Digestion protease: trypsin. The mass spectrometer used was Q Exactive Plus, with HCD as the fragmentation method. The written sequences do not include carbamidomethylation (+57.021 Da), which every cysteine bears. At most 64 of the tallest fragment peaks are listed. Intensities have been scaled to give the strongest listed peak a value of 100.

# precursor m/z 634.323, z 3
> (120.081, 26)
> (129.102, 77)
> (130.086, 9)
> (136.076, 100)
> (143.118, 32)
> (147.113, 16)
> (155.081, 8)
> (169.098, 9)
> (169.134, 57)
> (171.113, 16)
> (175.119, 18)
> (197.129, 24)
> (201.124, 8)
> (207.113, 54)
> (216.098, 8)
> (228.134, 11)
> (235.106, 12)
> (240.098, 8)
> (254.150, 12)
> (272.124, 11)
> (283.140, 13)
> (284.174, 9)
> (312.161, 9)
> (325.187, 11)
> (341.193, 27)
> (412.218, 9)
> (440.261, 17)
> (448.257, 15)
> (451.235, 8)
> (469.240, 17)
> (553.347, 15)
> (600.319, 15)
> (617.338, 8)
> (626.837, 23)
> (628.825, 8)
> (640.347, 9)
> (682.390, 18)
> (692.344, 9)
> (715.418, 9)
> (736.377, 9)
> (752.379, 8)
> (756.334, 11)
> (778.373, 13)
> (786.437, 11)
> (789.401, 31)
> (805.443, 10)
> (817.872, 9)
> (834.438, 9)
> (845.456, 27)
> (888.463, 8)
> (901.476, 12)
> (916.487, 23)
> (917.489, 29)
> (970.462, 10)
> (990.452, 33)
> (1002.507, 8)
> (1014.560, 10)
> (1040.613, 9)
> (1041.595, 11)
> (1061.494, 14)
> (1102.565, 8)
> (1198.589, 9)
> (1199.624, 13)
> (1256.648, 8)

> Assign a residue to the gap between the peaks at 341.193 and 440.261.
Peak-to-peak difference 99.068; matches valine (V), residue mass 99.068.

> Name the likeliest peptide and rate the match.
{"AYPVGASGPGQAYELVGHK": "firm"}

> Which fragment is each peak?
y1-18 at 129.10, y1-17 at 130.09, immonium Y at 136.08, y1 at 147.11, a2 at 207.11, internal-GAS at 216.10, internal-VGA at 228.13, b2 at 235.11, internal-PVG at 254.15, internal-PGQ at 283.14, y2 at 284.17, internal-PVGA at 325.19, y3 at 341.19, internal-PVGAS at 412.22, y4 at 440.26, internal-PVGASG at 469.24, y5 at 553.35, y6 at 682.39, y7 at 845.46, y8 at 916.49

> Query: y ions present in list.
y1, y2, y3, y4, y5, y6, y7 and y8.

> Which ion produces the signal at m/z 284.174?
m/z 284.174: y2, the last 2 residues (HK), charge 1+.

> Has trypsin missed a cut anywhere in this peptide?
It has none.